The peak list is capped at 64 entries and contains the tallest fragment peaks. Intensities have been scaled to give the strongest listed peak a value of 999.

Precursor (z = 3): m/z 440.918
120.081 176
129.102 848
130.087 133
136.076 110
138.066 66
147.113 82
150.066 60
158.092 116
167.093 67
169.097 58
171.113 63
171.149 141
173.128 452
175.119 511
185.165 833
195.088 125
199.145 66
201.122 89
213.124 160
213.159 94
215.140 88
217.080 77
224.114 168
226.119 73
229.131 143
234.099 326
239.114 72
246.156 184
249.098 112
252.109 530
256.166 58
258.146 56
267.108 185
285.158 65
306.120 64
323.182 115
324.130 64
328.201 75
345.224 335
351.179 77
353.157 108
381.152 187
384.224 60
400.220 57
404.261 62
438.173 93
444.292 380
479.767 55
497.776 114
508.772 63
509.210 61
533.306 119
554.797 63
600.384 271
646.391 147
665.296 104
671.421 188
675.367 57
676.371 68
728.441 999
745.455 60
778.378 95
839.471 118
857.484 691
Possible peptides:
* LVGGHEGAGVVVAR	almost certain, 99%
Modified residues: none | Chemical formula: C57H97N19O17 | Monoisotopic mass: 1319.7310 Da | Measured neutral mass: 1319.732 Da
What each peak is:
120.081 176 n/a
129.102 848 n/a
130.087 133 n/a
136.076 110 n/a
138.066 66 n/a
147.113 82 n/a
150.066 60 n/a
158.092 116 y1-NH3
167.093 67 int(GH-CO)
169.097 58 n/a
171.113 63 int(VA)
171.149 141 int(VV-CO)
173.128 452 n/a
175.119 511 y1
185.165 833 a2
195.088 125 int(GH)
199.145 66 int(VV)
201.122 89 n/a
213.124 160 n/a
213.159 94 b2
215.140 88 n/a
217.080 77 n/a
224.114 168 n/a
226.119 73 n/a
229.131 143 y2-NH3
234.099 326 n/a
239.114 72 int(HE-CO)
246.156 184 y2
249.098 112 int(HE-H2O)
252.109 530 int(GGH)
256.166 58 int(GVV)
258.146 56 n/a
267.108 185 int(HE)
285.158 65 int(GAGV)
306.120 64 int(GHE-H2O)
323.182 115 n/a
324.130 64 int(GHE)
328.201 75 y3-NH3
345.224 335 y3
351.179 77 int(VGGH)
353.157 108 n/a
381.152 187 int(GGHE)
384.224 60 n/a
400.220 57 n/a
404.261 62 n/a
438.173 93 n/a
444.292 380 y4
479.767 55 n/a
497.776 114 y10^2+
508.772 63 n/a
509.210 61 n/a
533.306 119 n/a
554.797 63 y12^2+
600.384 271 y6
646.391 147 n/a
665.296 104 n/a
671.421 188 y7
675.367 57 n/a
676.371 68 n/a
728.441 999 y8
745.455 60 n/a
778.378 95 b9
839.471 118 y9-H2O
857.484 691 y9

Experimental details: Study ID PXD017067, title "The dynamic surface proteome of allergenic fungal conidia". The sample: organism: Alternaria alternata; material: resting conidia. Proteolysis was carried out with trypsin. For these measurements the instrument was Q Exactive.